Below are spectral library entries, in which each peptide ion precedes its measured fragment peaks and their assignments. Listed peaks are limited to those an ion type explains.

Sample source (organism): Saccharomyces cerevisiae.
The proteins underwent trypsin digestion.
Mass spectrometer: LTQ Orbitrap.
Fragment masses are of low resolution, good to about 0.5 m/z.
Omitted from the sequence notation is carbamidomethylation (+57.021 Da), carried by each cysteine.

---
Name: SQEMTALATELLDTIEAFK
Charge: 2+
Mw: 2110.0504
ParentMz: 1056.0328
mz: [494.23, 708.47, 805.42, 823.54, 936.79, 937.70, 1044.48, 1047.09, 1279.67, 1280.72, 1288.46, 1350.77, 1463.99, 1746.87, 1747.76, 1964.76]
intensity: [2619, 1134, 1711, 6300, 10000, 2148, 3721, 1522, 7966, 1339, 3897, 4697, 1493, 1280, 788, 2236]
ann: ["y(4)", "y(6)", "y(7)-H2O", "y(7)", "y(8)", "y(8) M+1", "b(10)-H2O", "prec-H2O++", "y(11)", "y(11) M+1", "b(12)", "y(12)", "y(13)", "b(16)", "b(16) M+1", "b(18)"]
Estimated probability: 99%

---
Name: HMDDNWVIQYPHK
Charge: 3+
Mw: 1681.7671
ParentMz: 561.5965
mz: [269.16, 391.39, 393.42, 449.71, 544.41, 672.40, 785.59, 786.58, 799.49, 800.42, 884.71, 898.54, 899.54]
intensity: [1396, 4128, 2722, 1653, 7354, 4724, 10000, 1499, 7446, 1240, 1937, 4641, 1938]
ann: ["b(2)", "b(6)-H2O++", "y(6)++", "b(7)++", "y(4)", "y(5)", "y(6)", "y(6) M+1", "b(6)", "b(6) M+1", "y(7)", "b(7)", "b(7) M+1"]
Estimated probability: 99%